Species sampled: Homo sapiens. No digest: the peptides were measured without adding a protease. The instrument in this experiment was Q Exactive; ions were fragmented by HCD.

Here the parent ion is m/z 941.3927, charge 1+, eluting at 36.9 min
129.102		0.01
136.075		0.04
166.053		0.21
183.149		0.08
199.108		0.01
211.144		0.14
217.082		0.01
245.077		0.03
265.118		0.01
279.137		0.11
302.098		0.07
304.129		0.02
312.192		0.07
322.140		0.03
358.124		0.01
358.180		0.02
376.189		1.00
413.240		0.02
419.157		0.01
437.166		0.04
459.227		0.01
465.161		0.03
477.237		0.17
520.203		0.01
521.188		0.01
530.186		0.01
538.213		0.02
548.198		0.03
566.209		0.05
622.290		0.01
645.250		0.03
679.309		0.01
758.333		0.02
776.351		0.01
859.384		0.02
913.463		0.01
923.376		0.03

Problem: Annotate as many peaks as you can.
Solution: {"y3": 376.189, "y1": 166.053, "y4": 477.237, "int PL": 211.144, "y2": 279.137, "int PL-CO": 183.149, "y3-CH4SO": 312.192, "b3": 302.098, "b5": 566.209, "a4": 437.166, "imm. Y": 136.075, "b2": 245.077, "b4": 465.161, "int GYT": 322.140, "parent-H2O": 923.376, "b6-H2O": 645.250, "b5-H2O": 548.198, "b7-H2O": 758.333, "int GYT-H2O": 304.129, "y3-H2O": 358.180, "a5": 538.213, "y4-CH4SO": 413.240, "int YT": 265.118, "y4-H2O": 459.227, "a2": 217.082, "int TP": 199.108, "y5-H2O": 622.290, "y6-H2O": 679.309, "b7": 776.351}

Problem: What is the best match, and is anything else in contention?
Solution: DEGYTPLM(+15.99), firm

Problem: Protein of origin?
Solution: Ankyrin repeat and KH domain-containing protein 1 (ANKHD1, Q8IWZ3), residues 469 to 476 (shared; other genes: 1).

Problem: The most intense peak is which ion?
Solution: The identity of the m/z 376.189 peak is y3: the last 3 residues (PLM), charge 1+.

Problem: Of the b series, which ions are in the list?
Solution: b2, b3, b4, b5 and b7.